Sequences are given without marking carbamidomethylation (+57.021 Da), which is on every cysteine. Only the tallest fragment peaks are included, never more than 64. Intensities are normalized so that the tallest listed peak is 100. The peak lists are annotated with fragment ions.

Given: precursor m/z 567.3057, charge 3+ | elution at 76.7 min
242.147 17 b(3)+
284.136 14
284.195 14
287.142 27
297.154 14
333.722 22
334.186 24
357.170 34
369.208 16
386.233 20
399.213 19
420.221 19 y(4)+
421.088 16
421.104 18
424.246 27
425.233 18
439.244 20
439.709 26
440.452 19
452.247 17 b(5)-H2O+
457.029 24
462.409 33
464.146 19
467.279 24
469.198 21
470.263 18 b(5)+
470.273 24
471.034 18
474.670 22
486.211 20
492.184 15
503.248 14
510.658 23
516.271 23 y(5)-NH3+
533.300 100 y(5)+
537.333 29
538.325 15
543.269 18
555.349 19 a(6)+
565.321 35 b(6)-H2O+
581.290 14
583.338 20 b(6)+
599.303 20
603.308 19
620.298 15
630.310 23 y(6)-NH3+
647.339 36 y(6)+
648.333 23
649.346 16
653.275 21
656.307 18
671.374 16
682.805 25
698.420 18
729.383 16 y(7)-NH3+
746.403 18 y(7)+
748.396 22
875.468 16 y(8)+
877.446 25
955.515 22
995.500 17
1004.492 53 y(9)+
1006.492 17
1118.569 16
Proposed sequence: LGALDILEEVNLSGTR
Chance of being right: 99%
Lower-ranked matches: none
Mods: none
Elemental formula: C73H126N20O26
Mass error: -11.7 ppm
Explained intensity: 30%
Cleavages seen: 9 of 15
Measured neutral mass: 1698.895 Da

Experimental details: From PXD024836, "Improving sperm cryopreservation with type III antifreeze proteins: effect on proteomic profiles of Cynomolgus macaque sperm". The sample: organism: Macaca fascicularis; material: sperm. Enzyme: trypsin. The mass spectrometer used for acquisition was timsTOF Pro.